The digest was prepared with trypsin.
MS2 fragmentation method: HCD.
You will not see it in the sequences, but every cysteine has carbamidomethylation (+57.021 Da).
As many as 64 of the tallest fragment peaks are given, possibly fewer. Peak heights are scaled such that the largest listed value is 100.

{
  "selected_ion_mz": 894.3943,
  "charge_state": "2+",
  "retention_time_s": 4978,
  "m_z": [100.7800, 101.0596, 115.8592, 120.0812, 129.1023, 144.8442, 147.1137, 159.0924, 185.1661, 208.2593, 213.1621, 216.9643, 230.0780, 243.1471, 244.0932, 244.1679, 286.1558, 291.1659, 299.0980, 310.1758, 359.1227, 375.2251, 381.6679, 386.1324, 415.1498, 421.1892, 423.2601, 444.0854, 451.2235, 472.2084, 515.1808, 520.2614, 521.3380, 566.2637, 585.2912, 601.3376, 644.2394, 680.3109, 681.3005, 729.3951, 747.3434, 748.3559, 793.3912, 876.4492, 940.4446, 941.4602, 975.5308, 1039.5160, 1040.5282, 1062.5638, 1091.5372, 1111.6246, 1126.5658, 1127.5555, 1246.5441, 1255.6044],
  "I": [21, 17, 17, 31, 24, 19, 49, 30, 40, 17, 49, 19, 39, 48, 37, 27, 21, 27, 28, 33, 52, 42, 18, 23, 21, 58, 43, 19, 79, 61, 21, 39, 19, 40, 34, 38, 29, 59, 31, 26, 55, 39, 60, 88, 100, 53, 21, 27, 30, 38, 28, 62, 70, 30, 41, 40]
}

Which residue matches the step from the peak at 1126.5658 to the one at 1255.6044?
Gap 129.0386: glutamate (E), residue mass 129.0426.

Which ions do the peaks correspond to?
147.1137  y1
291.1659  y3
566.2637  y6
680.3109  y7
793.3912  y8
940.4446  y9
1039.5160  y10
520.2614  y10(2+)
1126.5658  y11
1255.6044  y12
230.0780  b2
129.1023  y1-H2O
729.3951  y8-CH4SO
975.5308  y10-CH4SO
1062.5638  y11-CH4SO
299.0980  b3-H2O
386.1324  b4-H2O
515.1808  b5-H2O
120.0812  imm. F
1040.5282  y10 13C

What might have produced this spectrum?
DNSSEESVFLNGM[Oxidation]AGSK
How sure: very high